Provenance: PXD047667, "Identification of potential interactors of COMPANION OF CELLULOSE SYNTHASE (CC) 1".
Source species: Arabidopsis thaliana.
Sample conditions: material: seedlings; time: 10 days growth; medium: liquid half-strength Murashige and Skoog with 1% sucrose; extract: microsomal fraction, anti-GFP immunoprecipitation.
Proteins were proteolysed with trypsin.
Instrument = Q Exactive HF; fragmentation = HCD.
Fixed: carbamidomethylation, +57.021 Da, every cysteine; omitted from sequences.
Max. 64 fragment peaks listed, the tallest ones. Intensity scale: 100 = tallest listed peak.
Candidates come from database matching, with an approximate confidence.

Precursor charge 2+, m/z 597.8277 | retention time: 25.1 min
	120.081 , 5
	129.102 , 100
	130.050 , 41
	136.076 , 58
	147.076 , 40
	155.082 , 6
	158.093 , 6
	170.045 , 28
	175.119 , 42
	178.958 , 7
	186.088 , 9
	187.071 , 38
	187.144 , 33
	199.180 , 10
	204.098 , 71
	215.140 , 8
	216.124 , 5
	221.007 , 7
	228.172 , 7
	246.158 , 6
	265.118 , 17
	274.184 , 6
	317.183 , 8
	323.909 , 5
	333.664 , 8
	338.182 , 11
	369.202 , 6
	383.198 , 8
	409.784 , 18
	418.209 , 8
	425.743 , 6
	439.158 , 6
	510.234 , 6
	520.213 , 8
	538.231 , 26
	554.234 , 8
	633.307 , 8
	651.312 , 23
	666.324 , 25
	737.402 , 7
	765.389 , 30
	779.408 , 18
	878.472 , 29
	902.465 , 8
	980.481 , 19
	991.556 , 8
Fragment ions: y2 at 204.098, y1-NH3 at 130.050, y1 at 147.076, y2-NH3 at 187.071, b7 at 765.389, b8 at 878.472, b6 at 666.324, y2-H2O at 186.088, b7^2 at 383.198, y3 at 317.183, b9 at 991.556, b6^2 at 333.664, b2 at 228.172, EGDH internal at 439.158
Leading candidate: VKEGDHVIIGQ
Certainty: good, 95%
Alternatives: KVEGDHVIIGQ (speculative, 5%)
The order of two neighbouring residues is in doubt.
Modified residues: none | Elemental formula: C52H87N15O17 | Explained intensity: 38% | Bond coverage: 6 of 10 | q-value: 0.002 | Protein match: Small ribosomal subunit protein uS17x (RPS11C, P42733) | Protein positions: 118-128 | Organism: Arabidopsis thaliana | Observed mass: 1193.641 Da | Peptide ends: one end was not made by the enzyme